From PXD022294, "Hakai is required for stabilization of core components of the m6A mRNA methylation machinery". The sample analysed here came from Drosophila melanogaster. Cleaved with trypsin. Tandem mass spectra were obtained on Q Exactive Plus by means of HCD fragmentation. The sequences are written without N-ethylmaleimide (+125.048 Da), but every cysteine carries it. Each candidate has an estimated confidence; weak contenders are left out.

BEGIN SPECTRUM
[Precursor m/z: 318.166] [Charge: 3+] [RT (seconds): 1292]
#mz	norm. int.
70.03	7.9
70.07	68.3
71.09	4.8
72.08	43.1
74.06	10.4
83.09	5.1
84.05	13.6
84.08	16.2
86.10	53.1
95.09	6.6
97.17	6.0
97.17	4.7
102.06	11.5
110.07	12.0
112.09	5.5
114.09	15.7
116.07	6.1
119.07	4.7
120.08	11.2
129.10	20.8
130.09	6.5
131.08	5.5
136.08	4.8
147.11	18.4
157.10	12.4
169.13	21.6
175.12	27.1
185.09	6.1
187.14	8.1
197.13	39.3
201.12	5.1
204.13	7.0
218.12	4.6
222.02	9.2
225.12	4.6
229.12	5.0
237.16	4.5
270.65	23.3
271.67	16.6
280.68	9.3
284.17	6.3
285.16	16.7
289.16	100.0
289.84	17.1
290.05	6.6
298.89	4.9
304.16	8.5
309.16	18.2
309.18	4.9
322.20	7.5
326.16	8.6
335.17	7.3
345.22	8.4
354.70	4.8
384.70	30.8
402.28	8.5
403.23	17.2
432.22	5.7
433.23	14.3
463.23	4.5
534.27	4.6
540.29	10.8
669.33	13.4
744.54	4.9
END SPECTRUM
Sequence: SPVEHVER, 99%
Intensity explained: 49%
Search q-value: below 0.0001
Organism: Drosophila melanogaster
Ion assignments: 289.16 (y7(3+)), 70.07 (immonium P), 72.08 (immonium V), 384.70 (y6(2+)), 175.12 (y1), 270.65 (y4(2+)), 403.23 (y3), 433.23 (y7(2+)), 84.05 (immonium E-H2O), 669.33 (y5), 157.10 (a2), 110.07 (immonium H), 102.06 (immonium E), 540.29 (y4), 326.16 (y5-H2O(2+)), 304.16 (y2), 335.17 (y5(2+)), 185.09 (b2), 112.09 (immonium R-NH3), 463.23 (internal PVEH)